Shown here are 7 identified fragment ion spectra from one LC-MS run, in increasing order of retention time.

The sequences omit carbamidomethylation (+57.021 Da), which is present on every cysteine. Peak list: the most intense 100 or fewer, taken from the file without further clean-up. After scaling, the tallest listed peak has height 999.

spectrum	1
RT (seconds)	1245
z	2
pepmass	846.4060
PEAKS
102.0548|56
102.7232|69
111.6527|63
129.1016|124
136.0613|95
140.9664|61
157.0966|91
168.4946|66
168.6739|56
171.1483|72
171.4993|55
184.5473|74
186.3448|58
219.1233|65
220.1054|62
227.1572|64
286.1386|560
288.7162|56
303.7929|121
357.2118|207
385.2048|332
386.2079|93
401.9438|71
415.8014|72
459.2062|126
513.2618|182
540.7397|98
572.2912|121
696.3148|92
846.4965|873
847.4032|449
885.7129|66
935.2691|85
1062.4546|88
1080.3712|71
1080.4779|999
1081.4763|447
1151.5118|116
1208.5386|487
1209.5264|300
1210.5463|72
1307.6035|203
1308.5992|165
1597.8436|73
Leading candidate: VGEVVGAPGTESSSSSNK
Estimated probability: 0.90
Modifications: none
Chemical formula: C68H114N20O30
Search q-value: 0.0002
Residues whose order the peaks leave open: V1-G2, P8-E11, S12-K18
Marked peaks: imm E (102.05) | a2 (129.10) | b2 (157.10) | b3 (286.14) | a4 (357.21) | b4 (385.20) | b4 13C (386.21) | y11^2 (540.74) | y7 (696.31) | y11 (1080.48) | y11 13C (1081.48) | y12 (1151.51) | y13 (1208.54) | y14 (1307.60) | y14 13C (1308.60)

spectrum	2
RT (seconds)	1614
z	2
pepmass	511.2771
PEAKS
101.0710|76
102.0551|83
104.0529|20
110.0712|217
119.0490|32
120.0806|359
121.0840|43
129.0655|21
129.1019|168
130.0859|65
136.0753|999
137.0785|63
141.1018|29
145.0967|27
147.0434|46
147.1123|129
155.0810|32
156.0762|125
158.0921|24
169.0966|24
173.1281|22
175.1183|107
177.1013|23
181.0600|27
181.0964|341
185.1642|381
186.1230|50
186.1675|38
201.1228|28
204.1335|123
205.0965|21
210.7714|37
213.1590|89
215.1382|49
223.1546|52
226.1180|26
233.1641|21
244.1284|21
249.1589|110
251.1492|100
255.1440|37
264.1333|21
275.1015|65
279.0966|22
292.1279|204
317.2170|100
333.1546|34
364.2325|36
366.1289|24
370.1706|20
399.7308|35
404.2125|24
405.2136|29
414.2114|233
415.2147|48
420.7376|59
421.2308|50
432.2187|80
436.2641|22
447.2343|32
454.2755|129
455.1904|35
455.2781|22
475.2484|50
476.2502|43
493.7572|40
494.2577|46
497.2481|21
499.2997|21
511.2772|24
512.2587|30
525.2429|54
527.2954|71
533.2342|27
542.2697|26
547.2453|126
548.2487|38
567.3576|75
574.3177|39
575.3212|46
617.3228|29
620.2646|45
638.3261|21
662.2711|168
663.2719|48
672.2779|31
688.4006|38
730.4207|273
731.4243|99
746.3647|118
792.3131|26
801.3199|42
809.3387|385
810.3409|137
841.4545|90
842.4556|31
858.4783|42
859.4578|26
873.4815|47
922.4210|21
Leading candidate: YQYLHIGK
Estimated probability: 0.99
Modifications: none
Chemical formula: C49H72N12O12
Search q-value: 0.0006
Residues whose order the peaks leave open: none
Marked peaks: imm Q (101.07) | imm H (110.07) | y1-H2O (129.10) | y1-NH3 (130.09) | imm Y (136.08) | imm Y 13C (137.08) | y1 (147.11) | y2-H2O (186.12) | y2 (204.13) | a2 (264.13) | b2-NH3 (275.10) | b2 (292.13) | y3 (317.22) | int LHI (364.23) | int QYL (405.21) | int YLH (414.21) | int YLH 13C (415.21) | y7-NH3^2 (421.23) | y4-H2O (436.26) | y4 (454.28) | b3 (455.19) | y4 13C (455.28) | precursor^2 (511.28) | int YLHI (527.30) | int QYLH (542.27) | y5 (567.36) | y6 (730.42) | y6 13C (731.42) | y7-NH3 (841.45) | y7-NH3 13C (842.46) | y7 (858.48)

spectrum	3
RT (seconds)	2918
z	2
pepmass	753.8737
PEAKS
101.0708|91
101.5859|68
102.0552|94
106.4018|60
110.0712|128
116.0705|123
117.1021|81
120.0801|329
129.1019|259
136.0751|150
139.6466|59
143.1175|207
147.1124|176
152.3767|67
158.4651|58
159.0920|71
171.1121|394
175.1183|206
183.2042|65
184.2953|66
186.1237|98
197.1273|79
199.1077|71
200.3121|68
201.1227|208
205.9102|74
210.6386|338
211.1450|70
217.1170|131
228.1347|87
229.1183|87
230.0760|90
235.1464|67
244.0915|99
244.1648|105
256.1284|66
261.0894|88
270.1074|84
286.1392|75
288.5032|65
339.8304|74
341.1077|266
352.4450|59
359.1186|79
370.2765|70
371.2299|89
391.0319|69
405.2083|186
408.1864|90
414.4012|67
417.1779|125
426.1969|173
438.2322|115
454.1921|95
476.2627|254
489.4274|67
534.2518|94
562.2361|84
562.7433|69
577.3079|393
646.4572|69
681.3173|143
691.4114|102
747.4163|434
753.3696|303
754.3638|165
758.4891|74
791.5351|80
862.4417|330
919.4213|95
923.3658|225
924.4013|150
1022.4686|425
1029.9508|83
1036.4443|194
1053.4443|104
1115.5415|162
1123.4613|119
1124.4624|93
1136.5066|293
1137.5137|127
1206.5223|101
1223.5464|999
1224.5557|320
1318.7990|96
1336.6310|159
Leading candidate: VAISNCDGLTGMIR
Estimated probability: 0.99
Modifications: only the fixed ones
Chemical formula: C61H107N19O21S2
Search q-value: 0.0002
Residues whose order the peaks leave open: V1-A2, G8-L9, G11-I13
Marked peaks: a2 (143.12) | b2 (171.11) | y1 (175.12) | int DGL (286.14) | b4 (371.23) | y4 (476.26) | y5 (577.31) | y7 (747.42) | y8 (862.44) | y9 (1022.47) | y10 (1136.51) | y10 13C (1137.51) | y11-NH3 (1206.52) | y11 (1223.55) | y11 13C (1224.56) | y12 (1336.63)

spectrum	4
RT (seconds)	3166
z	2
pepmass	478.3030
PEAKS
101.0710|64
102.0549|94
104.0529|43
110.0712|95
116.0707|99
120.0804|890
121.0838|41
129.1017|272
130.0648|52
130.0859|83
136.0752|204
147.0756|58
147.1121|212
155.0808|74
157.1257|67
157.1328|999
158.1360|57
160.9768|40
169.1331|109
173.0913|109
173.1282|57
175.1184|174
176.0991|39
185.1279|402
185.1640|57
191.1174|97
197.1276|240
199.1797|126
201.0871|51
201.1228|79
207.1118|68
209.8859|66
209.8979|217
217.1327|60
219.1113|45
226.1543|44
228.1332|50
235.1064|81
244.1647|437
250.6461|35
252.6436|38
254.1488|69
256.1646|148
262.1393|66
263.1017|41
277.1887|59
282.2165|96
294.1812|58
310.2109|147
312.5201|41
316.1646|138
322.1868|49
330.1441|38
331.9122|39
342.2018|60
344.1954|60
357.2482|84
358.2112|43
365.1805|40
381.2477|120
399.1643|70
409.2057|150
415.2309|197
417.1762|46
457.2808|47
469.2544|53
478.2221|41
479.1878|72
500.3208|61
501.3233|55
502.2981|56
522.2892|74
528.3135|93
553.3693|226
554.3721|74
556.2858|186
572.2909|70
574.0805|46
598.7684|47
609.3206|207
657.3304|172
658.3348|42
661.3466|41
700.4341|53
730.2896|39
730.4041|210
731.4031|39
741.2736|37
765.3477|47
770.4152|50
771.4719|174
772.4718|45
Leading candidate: AIAFPVIPK
Estimated probability: 0.99
Modifications: none
Chemical formula: C48H78N10O10
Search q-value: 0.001
Residues whose order the peaks leave open: A1-I2, P5-V6
Marked peaks: imm F (120.08) | imm F 13C (121.08) | y1-H2O (129.10) | y1-NH3 (130.09) | y1 (147.11) | a2 (157.13) | a2 13C (158.14) | b2 (185.13) | y2-H2O (226.15) | y2 (244.16) | b3 (256.16) | y5^2 (277.19) | int PVI (310.21) | int AFP (316.16) | int FPV (344.20) | y3 (357.25) | int AFPV (415.23) | int FPVI (457.28) | y5 (553.37) | y5 13C (554.37) | y6 (700.43) | y7 (771.47) | y7 13C (772.47)

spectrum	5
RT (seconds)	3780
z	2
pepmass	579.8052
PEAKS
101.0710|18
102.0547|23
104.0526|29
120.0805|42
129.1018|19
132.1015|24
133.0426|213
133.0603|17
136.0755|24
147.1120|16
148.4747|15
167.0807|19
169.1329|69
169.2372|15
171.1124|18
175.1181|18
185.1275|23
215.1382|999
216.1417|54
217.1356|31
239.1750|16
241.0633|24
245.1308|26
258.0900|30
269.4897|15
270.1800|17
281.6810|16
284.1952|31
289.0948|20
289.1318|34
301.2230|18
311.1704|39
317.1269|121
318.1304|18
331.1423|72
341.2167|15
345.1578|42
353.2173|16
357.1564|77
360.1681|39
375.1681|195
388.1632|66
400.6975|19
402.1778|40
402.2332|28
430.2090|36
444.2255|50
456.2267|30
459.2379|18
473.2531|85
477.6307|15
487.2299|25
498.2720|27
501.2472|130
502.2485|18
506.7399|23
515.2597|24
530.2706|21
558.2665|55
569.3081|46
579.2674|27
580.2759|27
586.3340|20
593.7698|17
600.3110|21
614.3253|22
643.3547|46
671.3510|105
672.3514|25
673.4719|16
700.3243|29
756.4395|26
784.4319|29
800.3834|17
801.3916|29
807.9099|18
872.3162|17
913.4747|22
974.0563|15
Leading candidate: LACGVIGICPV
Estimated probability: 0.99
Modifications: only the fixed ones
Chemical formula: C50H87N13O14S2
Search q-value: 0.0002
Residues whose order the peaks leave open: L1-A2, P10-V11
Marked peaks: imm C(cam) (133.04) | int IG (171.11) | b2 (185.13) | y2 (215.14) | y2 13C (216.14) | int CP (258.09) | int GVI (270.18) | int IGI (284.20) | int ACG (289.09) | int CGV (317.13) | int CGV 13C (318.13) | int GIC (331.14) | b3 (345.16) | y3-H2O (357.16) | y3 (375.17) | int ACGV (388.16) | b4 (402.18) | int CGVI (430.21) | int IGIC (444.23) | a5 (473.25) | b5 (501.25) | b5 13C (502.25) | a6 (586.33) | b6 (614.33) | a7 (643.35) | b7 (671.35) | b7 13C (672.35) | a8 (756.44) | b8 (784.43)

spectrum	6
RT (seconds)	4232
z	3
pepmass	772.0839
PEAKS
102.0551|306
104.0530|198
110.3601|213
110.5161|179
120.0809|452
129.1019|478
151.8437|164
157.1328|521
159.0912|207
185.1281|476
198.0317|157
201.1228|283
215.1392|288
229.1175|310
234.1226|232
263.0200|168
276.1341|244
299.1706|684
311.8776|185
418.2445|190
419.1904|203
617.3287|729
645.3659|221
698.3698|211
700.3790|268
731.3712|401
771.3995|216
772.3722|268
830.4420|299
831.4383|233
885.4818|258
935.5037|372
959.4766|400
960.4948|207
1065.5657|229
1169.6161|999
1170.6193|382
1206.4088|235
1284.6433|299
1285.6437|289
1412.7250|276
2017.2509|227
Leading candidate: LANFTILEKDPLEVNPMEIK
Estimated probability: 0.90
Modifications: none
Chemical formula: C105H172N24O32S
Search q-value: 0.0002
Residues whose order the peaks leave open: L1-A2, F4-E8, P11-L12, P16-K20
Marked peaks: imm E (102.06) | imm M (104.05) | imm F (120.08) | y1-H2O (129.10) | a2 (157.13) | b2 (185.13) | int EV-CO (201.12) | int TI (215.14) | int EV (229.12) | b3 (299.17) | y5 (617.33) | y12-NH3^2 (698.37) | y6 (731.37) | y7 (830.44) | y7 13C (831.44) | b8-NH3 (885.48) | y8 (959.48) | y18^2 (1065.57) | y10 (1169.62) | y10 13C (1170.62) | y11 (1284.64) | y11 13C (1285.64) | y12 (1412.73)

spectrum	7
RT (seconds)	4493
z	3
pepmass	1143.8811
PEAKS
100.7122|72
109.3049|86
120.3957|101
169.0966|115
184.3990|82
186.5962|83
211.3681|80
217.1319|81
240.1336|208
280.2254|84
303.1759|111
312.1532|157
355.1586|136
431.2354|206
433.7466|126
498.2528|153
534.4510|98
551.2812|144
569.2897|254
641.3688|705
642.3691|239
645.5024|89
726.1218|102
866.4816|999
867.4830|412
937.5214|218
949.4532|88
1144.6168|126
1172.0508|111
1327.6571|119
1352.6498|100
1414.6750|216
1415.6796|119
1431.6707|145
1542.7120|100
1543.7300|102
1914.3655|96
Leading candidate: DTLPAAPASDPFAQFMNIQSSSDTAPQPIQQR
Estimated probability: 0.90
Modifications: none
Chemical formula: C148H229N41O51S
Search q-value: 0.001
Residues whose order the peaks leave open: D1-A5, P7-Q19, S21-T24, P26-Q27, P28-I29, Q31-R32
Marked peaks: int PA (169.10) | int PAA (240.13) | y2 (303.18) | b3-H2O (312.15) | y3 (431.24) | y7^2 (433.75) | b5 (498.25) | b6-H2O (551.28) | b6 (569.29) | y5 (641.37) | y5 13C (642.37) | y7 (866.48) | y7 13C (867.48) | y8 (937.52) | y12 (1327.66) | y13 (1414.68) | y13 13C (1415.68)

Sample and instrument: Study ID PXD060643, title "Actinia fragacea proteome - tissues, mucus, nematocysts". Taxonomy: Actinia fragacea. Protease used: trypsin. Mass spectrometer: Q Exactive HF.